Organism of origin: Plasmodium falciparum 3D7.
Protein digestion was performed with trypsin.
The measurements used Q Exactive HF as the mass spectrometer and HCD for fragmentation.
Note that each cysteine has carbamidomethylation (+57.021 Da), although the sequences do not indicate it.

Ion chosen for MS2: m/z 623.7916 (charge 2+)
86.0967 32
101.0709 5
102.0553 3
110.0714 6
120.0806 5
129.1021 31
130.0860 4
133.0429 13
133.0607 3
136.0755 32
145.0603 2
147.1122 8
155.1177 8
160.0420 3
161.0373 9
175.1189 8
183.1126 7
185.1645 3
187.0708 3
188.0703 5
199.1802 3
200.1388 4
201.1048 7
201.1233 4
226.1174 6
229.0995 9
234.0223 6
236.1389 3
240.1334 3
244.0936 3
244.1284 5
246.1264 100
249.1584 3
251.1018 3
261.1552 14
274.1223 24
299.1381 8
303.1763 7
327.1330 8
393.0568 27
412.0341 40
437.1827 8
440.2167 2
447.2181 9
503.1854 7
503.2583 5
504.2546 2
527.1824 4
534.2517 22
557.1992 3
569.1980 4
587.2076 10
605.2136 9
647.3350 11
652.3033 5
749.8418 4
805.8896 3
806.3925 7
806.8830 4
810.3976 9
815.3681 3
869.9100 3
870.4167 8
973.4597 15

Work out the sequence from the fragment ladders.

Precursor m/z = 623.7916, charge = 2+, neutral mass = 1245.569 Da.

In the y series, reading runs from the C-terminus and begins at water plus a proton (19.018):
y1 147.1122: +128.0944 = K
y2 261.1552: +114.0430 = N
y? 447.2181: +186.0629 = a gap, perhaps W, or A + D, or E + G
y? 534.2517: +87.0336 = S
y? 647.3350: +113.0833 = L/I
y? 810.3976: +163.0626 = Y
y? 973.4597: +163.0621 = Y
Last y ion to MH+: 273.12 = a gap, perhaps C(+57.02) + L/I, or S + W

In the b series, reading runs from the N-terminus and begins at a proton (1.007):
b2 274.1223: +273.1150 = a gap, perhaps C(+57.02) + L/I, or S + W
b3 437.1827: +163.0604 = Y

What the steps support is [gap 273.1150]YYLS[gap 186.0629]NK; they leave the rest open. Mass does not tell L from I, so L stands for either.

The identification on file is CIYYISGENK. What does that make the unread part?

C[Carbamidomethyl]I accounts for the 273.1150 gap (calc. 273.115).
GE accounts for the 186.0629 gap (calc. 186.064).
Peptide mass: 1245.570 Da (calculated).

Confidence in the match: 0.99
What each peak is:
- 86.0967: immonium L/I
- 102.0553: immonium E
- 129.1021: y_1-H2O+
- 130.0860: y_1-NH3+
- 133.0429: a_1+
- 136.0755: immonium Y
- 145.0603: internal SG
- 147.1122: y_1+
- 183.1126: internal IS-H2O
- 187.0708: internal GE
- 201.1233: internal IS
- 244.0936: internal EN
- 244.1284: y_2-NH3+
- 246.1264: a_2+
- 261.1552: y_2+
- 274.1223: b_2+
- 299.1381: internal YY-CO
- 327.1330: internal YY
- 437.1827: b_3+
- 440.2167: internal IYY
- 447.2181: y_4+
- 534.2517: y_5+
- 647.3350: y_6+
- 810.3976: y_7+
- 973.4597: y_8+